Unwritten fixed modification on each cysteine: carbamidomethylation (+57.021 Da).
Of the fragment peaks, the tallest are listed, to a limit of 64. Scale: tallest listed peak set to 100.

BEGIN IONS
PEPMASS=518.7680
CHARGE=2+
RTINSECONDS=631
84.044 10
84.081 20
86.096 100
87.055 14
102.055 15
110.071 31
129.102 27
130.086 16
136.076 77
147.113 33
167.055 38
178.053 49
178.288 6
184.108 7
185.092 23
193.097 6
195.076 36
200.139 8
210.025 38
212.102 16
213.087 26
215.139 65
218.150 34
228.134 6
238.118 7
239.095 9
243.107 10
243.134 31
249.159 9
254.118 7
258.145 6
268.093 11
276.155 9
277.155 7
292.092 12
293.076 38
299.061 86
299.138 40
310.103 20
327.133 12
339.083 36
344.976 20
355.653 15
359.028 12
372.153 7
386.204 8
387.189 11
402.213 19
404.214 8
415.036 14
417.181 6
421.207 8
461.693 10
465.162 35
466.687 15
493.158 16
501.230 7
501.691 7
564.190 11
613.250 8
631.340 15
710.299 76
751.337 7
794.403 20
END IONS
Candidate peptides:
1. LEYLNQEK: 0.80
Precursor neutral mass: 1035.521 Da
Identified fragments: imm. L/I = 86.096, imm. Y = 136.076, a2 = 215.139, y1 = 147.113, b2 = 243.134, y1-H2O = 129.102, y6 = 794.403, imm. K-NH3 = 84.081, y1-NH3 = 130.086, imm. E = 102.055, y5 = 631.340, imm. N = 87.055, y3-NH3 = 387.189, imm. E-H2O = 84.044, y2 = 276.155, y3-H2O = 386.204, y3 = 404.214, y4-NH3 = 501.230, int. NQE = 372.153, y2-H2O = 258.145

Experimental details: The origin of the sample is Homo sapiens. Recorded for this sample: material: conditioned medium; strain: leader subpopulation. Digestion enzyme: trypsin. Spectra were acquired by HCD fragmentation; the instrument was Thermo Orbitrap Fusion Lumos Tribrid.